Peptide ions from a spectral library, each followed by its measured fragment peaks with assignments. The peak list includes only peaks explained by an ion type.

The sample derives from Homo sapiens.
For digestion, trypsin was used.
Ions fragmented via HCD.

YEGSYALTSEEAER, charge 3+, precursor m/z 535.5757
987.478  4.3 y9-H2O
916.436  6.9 y8-H2O
821.364  21.7 y7
720.317  29.9 y6
633.286  16.4 y5
615.275  6.1 y5-H2O
504.242  22.8 y4
419.156  7.0 b4-H2O
375.199  17.8 y3
350.133  4.5 b3
293.114  9.7 b2
265.119  16.9 a2
235.108  6.7 internal-YA
217.083  8.1 internal-SE
207.113  4.8 internal-YA-CO
189.087  7.4 internal-TS
175.120  29.8 y1
171.077  5.5 internal-TS-H2O
161.092  5.1 internal-TS-CO
158.093  6.6 y1-NH3
136.076  100.0 immonium Y
102.056  10.6 immonium E
Probability: 0.99